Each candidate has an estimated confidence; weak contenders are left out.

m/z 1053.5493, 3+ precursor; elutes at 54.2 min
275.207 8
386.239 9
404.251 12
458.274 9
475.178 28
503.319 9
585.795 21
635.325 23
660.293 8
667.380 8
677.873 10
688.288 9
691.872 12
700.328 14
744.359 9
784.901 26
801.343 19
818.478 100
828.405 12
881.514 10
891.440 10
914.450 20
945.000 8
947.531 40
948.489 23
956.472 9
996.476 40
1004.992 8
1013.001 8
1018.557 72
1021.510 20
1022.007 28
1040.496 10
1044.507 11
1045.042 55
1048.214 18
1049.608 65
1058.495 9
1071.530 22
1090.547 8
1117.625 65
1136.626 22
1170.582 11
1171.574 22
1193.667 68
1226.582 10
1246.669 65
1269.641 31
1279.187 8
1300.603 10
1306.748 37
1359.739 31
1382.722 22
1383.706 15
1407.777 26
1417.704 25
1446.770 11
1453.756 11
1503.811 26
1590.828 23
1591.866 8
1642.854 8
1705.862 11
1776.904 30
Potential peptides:
1. TGSNDKPQKDVVIADSGSLEVAEPFAVEKK - 0.99
Molecular formula: C137H224N36O49 | Calculated mass: 3157.6143 Da | Precursor error: +3.7 ppm | Share of listed intensity explained: 58% | Bond coverage: 19 of 29 | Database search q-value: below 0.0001 | Precursor neutral mass: 3157.626 Da | Order not fixed by the main ion series: T1-D5, K6-P7, Q8-K9, D10-V11, P24-A26
Ion assignments: 818.48 -> y7, 1018.56 -> y9, 1117.63 -> y10, 1246.67 -> y11, 947.53 -> y8, 1269.64 -> b12, 1359.74 -> y12, 1776.90 -> y17, 1022.01 -> b20++ M+1, 475.18 -> b5, 1503.81 -> y14, 784.90 -> b15++, 635.33 -> b12++, 948.49 -> b19-NH3++, 1590.83 -> y15, 1382.72 -> b13, 585.80 -> b11++, 1021.51 -> b20++, 700.33 -> b7, 404.25 -> y3, 828.41 -> b16++, 691.87 -> b13++, 1705.86 -> y16, 1446.77 -> y13, 1170.58 -> b11, 1453.76 -> b14, 891.44 -> b18-H2O++, 503.32 -> y4, 956.47 -> b9, 386.24 -> y3-H2O, 667.38 -> internal PQKDVV, 1013.00 -> b20-NH3++, 275.21 -> y2

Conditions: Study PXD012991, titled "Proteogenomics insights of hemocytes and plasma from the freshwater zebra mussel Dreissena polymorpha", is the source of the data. The sample was prepared from Dreissena polymorpha. Proteins were digested with trypsin. Measurements were performed with Q Exactive as the instrument.